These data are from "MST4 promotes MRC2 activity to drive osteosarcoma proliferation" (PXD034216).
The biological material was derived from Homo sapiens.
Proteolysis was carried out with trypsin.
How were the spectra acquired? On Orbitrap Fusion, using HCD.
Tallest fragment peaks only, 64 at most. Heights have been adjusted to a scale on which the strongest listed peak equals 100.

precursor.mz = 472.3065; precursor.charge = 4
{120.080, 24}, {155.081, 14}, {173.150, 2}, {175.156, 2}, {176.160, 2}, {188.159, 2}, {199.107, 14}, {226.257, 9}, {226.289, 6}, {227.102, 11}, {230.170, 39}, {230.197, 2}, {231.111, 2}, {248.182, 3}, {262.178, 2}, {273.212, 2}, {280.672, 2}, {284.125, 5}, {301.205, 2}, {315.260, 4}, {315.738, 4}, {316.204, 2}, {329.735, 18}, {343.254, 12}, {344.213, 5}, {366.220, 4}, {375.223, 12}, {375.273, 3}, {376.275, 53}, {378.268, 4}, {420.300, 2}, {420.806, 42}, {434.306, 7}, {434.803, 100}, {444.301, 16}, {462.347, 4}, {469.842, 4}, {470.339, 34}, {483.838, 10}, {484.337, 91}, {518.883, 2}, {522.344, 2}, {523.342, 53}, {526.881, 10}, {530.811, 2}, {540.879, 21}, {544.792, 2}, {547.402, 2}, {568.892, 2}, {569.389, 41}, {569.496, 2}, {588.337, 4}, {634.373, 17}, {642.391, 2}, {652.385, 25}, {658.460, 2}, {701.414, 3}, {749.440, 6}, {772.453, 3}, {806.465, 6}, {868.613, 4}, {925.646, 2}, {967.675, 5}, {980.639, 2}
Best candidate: [TMT6plex]-AK[TMT6plex]PLVLGPEFK[TMT6plex] (very high)
Modified residues: a TMT 6/10/11-plex tag on the N-terminus, a TMT 6/10/11-plex tag on K2 and a TMT 6/10/11-plex tag on K11; Chemical formula: C82[13C]12H155N16[15N]3O20; Calculated mass: 1885.2009 Da; Mass error: -2.1 ppm; Matched intensity: 72%; Bonds covered: 10 of 10; Protein match: N-acetylgalactosaminyltransferase 7 (GALNT7, Q86SF2); Position in protein: 153-163; Protein's organism: Homo sapiens; Neutral mass: 1885.197 Da; Residues the ladder does not order: none
Peak identities:
* 376.275 = y1
* 523.342 = y2
* 262.178 = y2^2+
* 652.385 = y3
* 749.440 = y4
* 375.223 = y4^2+
* 806.465 = y5
* 301.205 = b1
* 658.460 = b2
* 329.735 = b2^2+
* 378.268 = b3^2+
* 434.803 = b4^2+
* 967.675 = b5
* 484.337 = b5^2+
* 540.879 = b6^2+
* 569.389 = b7^2+
* 634.373 = y3-H2O
* 366.220 = y4-H2O^2+
* 273.212 = a1
* 155.081 = int. GP
* 199.107 = int. PE-CO
* 227.102 = int. PE
* 284.125 = int. GPE
* 120.080 = immonium F
* 230.170 = intact tag